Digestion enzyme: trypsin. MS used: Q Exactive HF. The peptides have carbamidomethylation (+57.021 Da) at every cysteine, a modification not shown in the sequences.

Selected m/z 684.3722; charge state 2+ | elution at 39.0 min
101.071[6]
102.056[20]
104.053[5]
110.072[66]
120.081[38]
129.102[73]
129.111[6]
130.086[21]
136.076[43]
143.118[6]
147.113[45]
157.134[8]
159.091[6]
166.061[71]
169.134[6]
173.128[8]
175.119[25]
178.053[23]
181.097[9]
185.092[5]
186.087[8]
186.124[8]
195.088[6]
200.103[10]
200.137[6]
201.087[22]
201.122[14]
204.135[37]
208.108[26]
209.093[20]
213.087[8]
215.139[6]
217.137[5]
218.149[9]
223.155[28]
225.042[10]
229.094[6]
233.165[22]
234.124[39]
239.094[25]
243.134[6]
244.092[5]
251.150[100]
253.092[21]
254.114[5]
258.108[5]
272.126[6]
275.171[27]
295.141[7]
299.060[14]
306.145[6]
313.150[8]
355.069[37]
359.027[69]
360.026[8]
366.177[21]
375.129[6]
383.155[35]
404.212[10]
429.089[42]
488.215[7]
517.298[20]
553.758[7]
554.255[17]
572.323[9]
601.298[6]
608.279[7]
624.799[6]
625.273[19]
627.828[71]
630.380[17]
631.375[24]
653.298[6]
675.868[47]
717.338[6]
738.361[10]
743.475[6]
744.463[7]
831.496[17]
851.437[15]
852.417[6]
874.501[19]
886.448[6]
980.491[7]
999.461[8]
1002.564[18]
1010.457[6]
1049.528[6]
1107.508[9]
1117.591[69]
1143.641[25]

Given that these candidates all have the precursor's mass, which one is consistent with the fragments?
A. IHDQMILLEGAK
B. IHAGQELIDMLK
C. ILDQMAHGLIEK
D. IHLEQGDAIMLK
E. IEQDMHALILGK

(A)

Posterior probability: 0.99
Peak assignments: [(101.071, "imm. Q"), (102.056, "imm. E"), (104.053, "imm. M"), (110.072, "imm. H"), (129.102, "y1-H2O"), (130.086, "y1-NH3"), (147.113, "y1"), (200.137, "y2-H2O"), (201.122, "y2-NH3"), (218.149, "y2"), (223.155, "a2"), (251.150, "b2"), (258.108, "internal EGA"), (275.171, "y3"), (366.177, "b3"), (404.212, "y4"), (488.215, "internal DQMI"), (517.298, "y5"), (625.273, "b5"), (627.828, "y11++"), (630.380, "y6"), (738.361, "b6"), (851.437, "b7"), (874.501, "y8"), (1002.564, "y9"), (1117.591, "y10")]